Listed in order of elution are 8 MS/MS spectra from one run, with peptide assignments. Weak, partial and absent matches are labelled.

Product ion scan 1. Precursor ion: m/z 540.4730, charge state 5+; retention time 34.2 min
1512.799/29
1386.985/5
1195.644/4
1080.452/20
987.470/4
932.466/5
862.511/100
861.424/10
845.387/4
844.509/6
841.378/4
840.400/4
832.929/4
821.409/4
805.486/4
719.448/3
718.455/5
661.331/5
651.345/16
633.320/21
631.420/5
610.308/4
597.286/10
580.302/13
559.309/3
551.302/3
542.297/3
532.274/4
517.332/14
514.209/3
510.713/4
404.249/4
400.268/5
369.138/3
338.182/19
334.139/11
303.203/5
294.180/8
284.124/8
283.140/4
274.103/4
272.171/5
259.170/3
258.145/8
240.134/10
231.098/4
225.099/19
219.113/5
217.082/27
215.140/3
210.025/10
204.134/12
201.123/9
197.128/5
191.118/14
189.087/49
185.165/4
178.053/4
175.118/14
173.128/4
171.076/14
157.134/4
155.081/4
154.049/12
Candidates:
  SHILEATPGETEITSKQDEDLKEK - 0.90
Order taken from the database: S1-H2, L4-E5, T7-T14, S15-D20, K22-K24
Ion assignments:
1512.799/29 "?"
1386.985/5 "?"
1195.644/4 "?"
1080.452/20 "?"
987.470/4 "y_8-NH3"
932.466/5 "?"
862.511/100 "?"
861.424/10 "?"
845.387/4 "?"
844.509/6 "?"
841.378/4 "?"
840.400/4 "?"
832.929/4 "?"
821.409/4 "?"
805.486/4 "?"
719.448/3 "?"
718.455/5 "?"
661.331/5 "?"
651.345/16 "b_6"
633.320/21 "?"
631.420/5 "?"
610.308/4 "y_10^2+"
597.286/10 "?"
580.302/13 "b_5"
559.309/3 "?"
551.302/3 "?"
542.297/3 "?"
532.274/4 "?"
517.332/14 "y_4"
514.209/3 "?"
510.713/4 "?"
404.249/4 "y_3"
400.268/5 "?"
369.138/3 "?"
338.182/19 "b_3"
334.139/11 "?"
303.203/5 "?"
294.180/8 "?"
284.124/8 "?"
283.140/4 "?"
274.103/4 "?"
272.171/5 "?"
259.170/3 "y_4^2+"
258.145/8 "y_2-H2O"
240.134/10 "?"
231.098/4 "?"
225.099/19 "b_2"
219.113/5 "?"
217.082/27 "?"
215.140/3 "?"
210.025/10 "?"
204.134/12 "?"
201.123/9 "?"
197.128/5 "?"
191.118/14 "?"
189.087/49 "?"
185.165/4 "?"
178.053/4 "?"
175.118/14 "?"
173.128/4 "?"
171.076/14 "?"
157.134/4 "?"
155.081/4 "?"
154.049/12 "?"

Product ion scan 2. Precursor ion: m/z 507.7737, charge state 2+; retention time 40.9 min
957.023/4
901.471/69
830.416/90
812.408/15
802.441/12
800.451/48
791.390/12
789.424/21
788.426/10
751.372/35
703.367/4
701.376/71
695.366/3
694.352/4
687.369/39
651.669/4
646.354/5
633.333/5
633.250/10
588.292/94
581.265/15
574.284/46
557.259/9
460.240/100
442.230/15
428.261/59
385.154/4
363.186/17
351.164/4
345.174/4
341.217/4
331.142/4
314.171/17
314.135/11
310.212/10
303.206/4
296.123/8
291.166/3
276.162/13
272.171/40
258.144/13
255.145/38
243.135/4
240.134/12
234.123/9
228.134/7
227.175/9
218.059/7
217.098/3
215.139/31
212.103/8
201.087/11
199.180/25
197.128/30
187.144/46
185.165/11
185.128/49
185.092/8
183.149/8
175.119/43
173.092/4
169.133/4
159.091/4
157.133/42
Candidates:
  LAELC[Carbamidomethyl]GVPR - 0.99
Order taken from the database: L1-A2, G6-V7
Ion assignments:
957.023/4 "?"
901.471/69 "?"
830.416/90 "y_7"
812.408/15 "y_7-H2O"
802.441/12 "?"
800.451/48 "?"
791.390/12 "?"
789.424/21 "?"
788.426/10 "?"
751.372/35 "?"
703.367/4 "?"
701.376/71 "y_6"
695.366/3 "?"
694.352/4 "?"
687.369/39 "?"
651.669/4 "?"
646.354/5 "?"
633.333/5 "?"
633.250/10 "?"
588.292/94 "y_5"
581.265/15 "?"
574.284/46 "?"
557.259/9 "?"
460.240/100 "?"
442.230/15 "y_8-H2O^2+"
428.261/59 "y_4"
385.154/4 "?"
363.186/17 "?"
351.164/4 "?"
345.174/4 "?"
341.217/4 "?"
331.142/4 "int LC[Carbamidomethyl]G"
314.171/17 "b_3"
314.135/11 "?"
310.212/10 "?"
303.206/4 "?"
296.123/8 "?"
291.166/3 "?"
276.162/13 "?"
272.171/40 "y_2"
258.144/13 "?"
255.145/38 "y_2-NH3"
243.135/4 "int EL"
240.134/12 "?"
234.123/9 "?"
228.134/7 "?"
227.175/9 "?"
218.059/7 "int C[Carbamidomethyl]G"
217.098/3 "?"
215.139/31 "int EL-CO"
212.103/8 "?"
201.087/11 "int AE"
199.180/25 "?"
197.128/30 "int VP"
187.144/46 "?"
185.165/11 "?"
185.128/49 "b_2"
185.092/8 "?"
183.149/8 "?"
175.119/43 "y_1"
173.092/4 "int AE-CO"
169.133/4 "int VP-CO"
159.091/4 "?"
157.133/42 "a_2"

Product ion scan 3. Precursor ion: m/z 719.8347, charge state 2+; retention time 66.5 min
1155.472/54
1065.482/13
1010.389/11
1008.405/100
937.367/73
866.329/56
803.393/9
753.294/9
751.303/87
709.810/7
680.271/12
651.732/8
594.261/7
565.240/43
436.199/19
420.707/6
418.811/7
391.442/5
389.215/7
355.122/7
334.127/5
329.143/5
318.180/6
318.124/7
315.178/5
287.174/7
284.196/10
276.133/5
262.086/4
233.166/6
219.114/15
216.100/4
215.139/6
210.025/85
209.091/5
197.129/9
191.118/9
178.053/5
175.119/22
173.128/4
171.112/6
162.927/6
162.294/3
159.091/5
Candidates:
  LGIFAADADETC[Carbamidomethyl]R - 0.99
Order taken from the database: L1-G2, T11-C12
Ion assignments:
1155.472/54 "y_10"
1065.482/13 "?"
1010.389/11 "?"
1008.405/100 "y_9"
937.367/73 "y_8"
866.329/56 "y_7"
803.393/9 "?"
753.294/9 "?"
751.303/87 "y_6"
709.810/7 "?"
680.271/12 "y_5"
651.732/8 "?"
594.261/7 "?"
565.240/43 "y_4"
436.199/19 "y_3"
420.707/6 "?"
418.811/7 "?"
391.442/5 "?"
389.215/7 "int GIFA"
355.122/7 "?"
334.127/5 "?"
329.143/5 "int AADA"
318.180/6 "int GIF"
318.124/7 "y_2-NH3"
315.178/5 "?"
287.174/7 "?"
284.196/10 "b_3"
276.133/5 "?"
262.086/4 "int TC[Carbamidomethyl]"
233.166/6 "?"
219.114/15 "int FA"
216.100/4 "?"
215.139/6 "?"
210.025/85 "?"
209.091/5 "?"
197.129/9 "?"
191.118/9 "int FA-CO"
178.053/5 "?"
175.119/22 "y_1"
173.128/4 "?"
171.112/6 "b_2"
162.927/6 "?"
162.294/3 "?"
159.091/5 "?"

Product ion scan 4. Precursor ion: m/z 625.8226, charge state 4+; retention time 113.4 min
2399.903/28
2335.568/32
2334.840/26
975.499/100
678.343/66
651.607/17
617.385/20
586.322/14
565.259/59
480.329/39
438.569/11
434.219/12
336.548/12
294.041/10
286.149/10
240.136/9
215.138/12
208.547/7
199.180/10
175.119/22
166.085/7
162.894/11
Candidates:
  RIPIHNEDITYDELLLMMQR - 0.90
Order taken from the database: R1-I4, N6-D8, I9-L15, M18-Q19
Ion assignments:
2399.903/28 "?"
2335.568/32 "?"
2334.840/26 "?"
975.499/100 "b_8"
678.343/66 "y_5"
651.607/17 "?"
617.385/20 "b_5"
586.322/14 "?"
565.259/59 "y_4"
480.329/39 "b_4"
438.569/11 "?"
434.219/12 "y_3"
336.548/12 "?"
294.041/10 "?"
286.149/10 "y_2-NH3"
240.136/9 "?"
215.138/12 "int IT"
208.547/7 "?"
199.180/10 "?"
175.119/22 "y_1"
166.085/7 "?"
162.894/11 "?"

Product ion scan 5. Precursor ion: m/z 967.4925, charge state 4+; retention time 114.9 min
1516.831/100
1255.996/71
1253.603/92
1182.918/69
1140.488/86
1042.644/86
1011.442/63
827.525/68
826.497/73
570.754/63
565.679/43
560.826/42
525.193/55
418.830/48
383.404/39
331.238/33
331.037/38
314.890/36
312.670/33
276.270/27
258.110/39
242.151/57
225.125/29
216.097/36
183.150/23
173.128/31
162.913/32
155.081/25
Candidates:
  KVHEEEMQELQASLQASQVSVEMDVSKPDLAVALK - 0.60
  other - 0.40
Ion assignments:
1516.831/100 "?"
1255.996/71 "?"
1253.603/92 "b_10"
1182.918/69 "?"
1140.488/86 "b_9"
1042.644/86 "?"
1011.442/63 "b_8"
827.525/68 "?"
826.497/73 "y_8"
570.754/63 "b_9^2+"
565.679/43 "?"
560.826/42 "?"
525.193/55 "int HEEE"
418.830/48 "?"
383.404/39 "?"
331.238/33 "y_3"
331.037/38 "?"
314.890/36 "?"
312.670/33 "?"
276.270/27 "?"
258.110/39 "?"
242.151/57 "int AVA"
225.125/29 "?"
216.097/36 "?"
183.150/23 "?"
173.128/31 "?"
162.913/32 "?"
155.081/25 "?"

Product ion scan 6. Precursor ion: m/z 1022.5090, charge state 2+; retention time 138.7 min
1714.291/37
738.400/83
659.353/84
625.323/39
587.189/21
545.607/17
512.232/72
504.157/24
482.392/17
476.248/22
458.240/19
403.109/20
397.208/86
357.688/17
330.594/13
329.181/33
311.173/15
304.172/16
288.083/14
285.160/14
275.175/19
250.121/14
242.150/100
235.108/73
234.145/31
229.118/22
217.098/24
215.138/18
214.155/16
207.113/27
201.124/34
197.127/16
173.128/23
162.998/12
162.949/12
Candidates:
  FSLQLTTDDGDILLDYSK - 0.90
Order taken from the database: F1-S2, L3-Q4, L5-I12, S17-K18
Ion assignments:
1714.291/37 "?"
738.400/83 "y_6"
659.353/84 "?"
625.323/39 "y_5"
587.189/21 "?"
545.607/17 "?"
512.232/72 "y_4"
504.157/24 "?"
482.392/17 "?"
476.248/22 "b_4"
458.240/19 "b_4-H2O"
403.109/20 "int DDGD"
397.208/86 "y_3"
357.688/17 "?"
330.594/13 "?"
329.181/33 "int SLQ"
311.173/15 "int SLQ-H2O"
304.172/16 "?"
288.083/14 "int DDG"
285.160/14 "?"
275.175/19 "?"
250.121/14 "?"
242.150/100 "int LQ"
235.108/73 "b_2"
234.145/31 "y_2"
229.118/22 "int DI"
217.098/24 "b_2-H2O"
215.138/18 "int LT"
214.155/16 "int LQ-CO"
207.113/27 "a_2"
201.124/34 "int SL"
197.127/16 "int LT-H2O"
173.128/23 "int SL-CO"
162.998/12 "?"
162.949/12 "?"

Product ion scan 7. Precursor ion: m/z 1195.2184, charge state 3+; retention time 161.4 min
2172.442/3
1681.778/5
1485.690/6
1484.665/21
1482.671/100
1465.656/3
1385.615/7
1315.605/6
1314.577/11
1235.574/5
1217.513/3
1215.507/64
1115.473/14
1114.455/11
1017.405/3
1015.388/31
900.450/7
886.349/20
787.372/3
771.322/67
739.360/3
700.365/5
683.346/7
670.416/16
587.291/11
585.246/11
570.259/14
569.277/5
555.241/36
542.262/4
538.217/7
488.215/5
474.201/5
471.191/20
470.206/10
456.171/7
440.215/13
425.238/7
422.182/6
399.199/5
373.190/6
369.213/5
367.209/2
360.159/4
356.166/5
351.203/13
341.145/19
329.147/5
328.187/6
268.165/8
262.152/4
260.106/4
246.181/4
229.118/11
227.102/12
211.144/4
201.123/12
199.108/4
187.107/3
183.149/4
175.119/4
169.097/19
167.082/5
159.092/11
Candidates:
  QMIDVLAEGYDPENVDIAQPAVTVEDWYC[Carbamidomethyl]SR - 0.99
Order taken from the database: Q1-M2, A7-E8, G9-D11, P12-I17, A18-Q19
Ion assignments:
2172.442/3 "?"
1681.778/5 "y_14"
1485.690/6 "?"
1484.665/21 "?"
1482.671/100 "y_12"
1465.656/3 "y_12-NH3"
1385.615/7 "y_11"
1315.605/6 "b_12-NH3"
1314.577/11 "y_10"
1235.574/5 "b_11"
1217.513/3 "?"
1215.507/64 "y_9"
1115.473/14 "?"
1114.455/11 "y_8"
1017.405/3 "?"
1015.388/31 "y_7"
900.450/7 "b_8"
886.349/20 "y_6"
787.372/3 "?"
771.322/67 "y_5"
739.360/3 "?"
700.365/5 "b_6"
683.346/7 "b_6-NH3"
670.416/16 "?"
587.291/11 "b_5"
585.246/11 "y_4"
570.259/14 "b_5-NH3"
569.277/5 "b_5-H2O"
555.241/36 "int PENVD"
542.262/4 "?"
538.217/7 "?"
488.215/5 "b_4"
474.201/5 "?"
471.191/20 "b_4-NH3"
470.206/10 "b_4-H2O"
456.171/7 "int DPEN"
440.215/13 "int PENV"
425.238/7 "?"
422.182/6 "y_3"
399.199/5 "?"
373.190/6 "b_3"
369.213/5 "int PAVT"
367.209/2 "?"
360.159/4 "int MID"
356.166/5 "b_3-NH3"
351.203/13 "?"
341.145/19 "int PEN"
329.147/5 "int NVD"
328.187/6 "int IDV"
268.165/8 "int PAV"
262.152/4 "y_2"
260.106/4 "b_2"
246.181/4 "?"
229.118/11 "int ID"
227.102/12 "int PE"
211.144/4 "?"
201.123/12 "int VT"
199.108/4 "int PE-CO"
187.107/3 "?"
183.149/4 "?"
175.119/4 "y_1"
169.097/19 "int PA"
167.082/5 "?"
159.092/11 "Imm-W"

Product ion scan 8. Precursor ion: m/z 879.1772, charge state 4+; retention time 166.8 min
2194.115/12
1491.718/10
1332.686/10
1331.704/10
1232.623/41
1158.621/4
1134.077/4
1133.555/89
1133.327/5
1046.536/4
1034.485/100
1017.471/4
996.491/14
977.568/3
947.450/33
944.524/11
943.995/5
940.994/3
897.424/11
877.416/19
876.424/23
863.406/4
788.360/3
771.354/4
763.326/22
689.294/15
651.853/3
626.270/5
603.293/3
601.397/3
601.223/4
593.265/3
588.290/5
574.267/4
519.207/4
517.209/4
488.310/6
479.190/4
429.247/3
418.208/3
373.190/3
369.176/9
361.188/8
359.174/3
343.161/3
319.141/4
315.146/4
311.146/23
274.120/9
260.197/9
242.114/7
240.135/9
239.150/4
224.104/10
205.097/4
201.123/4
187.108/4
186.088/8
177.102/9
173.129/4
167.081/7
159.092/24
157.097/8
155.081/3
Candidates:
  FGPSGFNADVQEAWQKFLC[Carbamidomethyl]VVVSALC[Carbamidomethyl]RQYH - 0.90
Order taken from the database: F1-G2, P3-F6, N7-A13, W14-L18, Y29-H30
Ion assignments:
2194.115/12 "y_17"
1491.718/10 "y_12"
1332.686/10 "?"
1331.704/10 "y_11"
1232.623/41 "y_10"
1158.621/4 "?"
1134.077/4 "?"
1133.555/89 "y_9"
1133.327/5 "?"
1046.536/4 "?"
1034.485/100 "y_8"
1017.471/4 "y_8-NH3"
996.491/14 "?"
977.568/3 "?"
947.450/33 "y_7"
944.524/11 "?"
943.995/5 "?"
940.994/3 "?"
897.424/11 "?"
877.416/19 "?"
876.424/23 "y_6"
863.406/4 "?"
788.360/3 "?"
771.354/4 "?"
763.326/22 "y_5"
689.294/15 "b_7-H2O"
651.853/3 "?"
626.270/5 "?"
603.293/3 "y_4"
601.397/3 "?"
601.223/4 "?"
593.265/3 "b_6"
588.290/5 "?"
574.267/4 "int PSGFNA"
519.207/4 "?"
517.209/4 "?"
488.310/6 "?"
479.190/4 "?"
429.247/3 "?"
418.208/3 "?"
373.190/3 "int LC[Carbamidomethyl]V"
369.176/9 "?"
361.188/8 "?"
359.174/3 "int C[Carbamidomethyl]VV"
343.161/3 "int DVQ"
319.141/4 "y_2"
315.146/4 "int WQ"
311.146/23 "?"
274.120/9 "int LC[Carbamidomethyl]"
260.197/9 "?"
242.114/7 "int GPS"
240.135/9 "?"
239.150/4 "?"
224.104/10 "y_3^2+"
205.097/4 "b_2"
201.123/4 "?"
187.108/4 "int VS"
186.088/8 "int NA"
177.102/9 "a_2"
173.129/4 "?"
167.081/7 "?"
159.092/24 "Imm-W"
157.097/8 "?"
155.081/3 "int GP"

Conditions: Sample details: organism: Carassius carassius. Digestion was done with trypsin. Source instrument: Q Exactive.